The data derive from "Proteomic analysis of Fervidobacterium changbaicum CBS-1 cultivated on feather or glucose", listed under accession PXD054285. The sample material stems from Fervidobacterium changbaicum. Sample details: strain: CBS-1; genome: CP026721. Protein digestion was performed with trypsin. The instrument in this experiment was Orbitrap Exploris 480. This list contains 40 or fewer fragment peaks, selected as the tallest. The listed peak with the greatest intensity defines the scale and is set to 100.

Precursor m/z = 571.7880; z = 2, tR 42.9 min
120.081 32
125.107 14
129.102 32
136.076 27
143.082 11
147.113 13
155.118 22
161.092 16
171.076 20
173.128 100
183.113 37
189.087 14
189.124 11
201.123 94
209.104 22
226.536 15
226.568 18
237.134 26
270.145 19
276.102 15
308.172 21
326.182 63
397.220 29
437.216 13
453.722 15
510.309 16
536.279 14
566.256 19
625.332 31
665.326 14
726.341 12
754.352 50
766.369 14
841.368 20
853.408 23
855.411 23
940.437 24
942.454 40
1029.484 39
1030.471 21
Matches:
  LSSTEDIAHVA [99%]
Molecular formula: C48H79N13O19 | Calculated mass: 1141.5615 Da | Bonds covered: 7 of 10 | Protein match: Chaperonin GroEL (groL, A0ABX5QTC8) | Position in protein: 137-147 | Neutral mass: 1141.561 Da | Order not fixed by the main ion series: S3-E5, V10-A11
Peak labels: y2 +VA = 189.124, y3 +H = 326.182, y4 +A = 397.220, y5 +I = 510.309, y6 +D = 625.332, y9 +STE = 942.454, y10 +S = 1029.484, b2 +LS = 201.123, y3-H2O = 308.172, b2-H2O = 183.113, b3-H2O = 270.145, a2 = 173.128, internal-ST-CO = 161.092, internal-ST-H2O = 171.076, internal-ST = 189.087, internal-AH = 209.104, internal-HV = 237.134, internal-DIAH = 437.216